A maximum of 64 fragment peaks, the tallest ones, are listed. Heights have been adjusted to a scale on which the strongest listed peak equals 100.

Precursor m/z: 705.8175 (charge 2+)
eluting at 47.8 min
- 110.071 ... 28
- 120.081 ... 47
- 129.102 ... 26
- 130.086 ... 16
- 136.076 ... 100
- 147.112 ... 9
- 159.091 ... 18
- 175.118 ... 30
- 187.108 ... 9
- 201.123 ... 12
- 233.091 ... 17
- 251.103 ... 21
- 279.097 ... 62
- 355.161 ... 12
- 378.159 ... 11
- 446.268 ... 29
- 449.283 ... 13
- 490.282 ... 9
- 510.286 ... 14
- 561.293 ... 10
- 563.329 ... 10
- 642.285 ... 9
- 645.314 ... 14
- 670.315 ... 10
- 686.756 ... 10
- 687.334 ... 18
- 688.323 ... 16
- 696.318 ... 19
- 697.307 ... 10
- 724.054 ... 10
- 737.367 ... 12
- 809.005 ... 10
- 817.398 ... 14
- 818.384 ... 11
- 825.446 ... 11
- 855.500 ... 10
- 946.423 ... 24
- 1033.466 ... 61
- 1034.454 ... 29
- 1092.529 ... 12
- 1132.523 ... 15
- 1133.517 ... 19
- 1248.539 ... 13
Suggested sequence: YDVSEFC[Carbamidomethyl]SYIK (0.99)
Mods: carbamidomethylation on C7; Precursor error: +2.2 ppm; Matched intensity: 53%; Backbone bonds with an ion: 7 of 10; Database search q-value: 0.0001; Source protein: Cell division cycle-associated protein 2 (CDCA2, Q69YH5); Neutral mass: 1409.620 Da
Peak annotations: imm F = 120.081 | y1-H2O = 129.102 | y1-NH3 = 130.086 | imm Y = 136.076 | y1 = 147.112 | a2 = 251.103 | b2 = 279.097 | b3 = 378.159 | y4 = 510.286 | y5 = 670.315 | parent-NH3(2+) = 697.307 | y6 = 817.398 | y7 = 946.423 | y8 = 1033.466 | y9 = 1132.523 | y9 isotope = 1133.517

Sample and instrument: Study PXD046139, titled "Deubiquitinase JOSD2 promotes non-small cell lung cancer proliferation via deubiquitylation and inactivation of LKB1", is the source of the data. The sample comes from Homo sapiens. The sample: material: cell lysate affinity pull-down. Digest: trypsin. Instrument: Q Exactive Plus; fragmentation: HCD.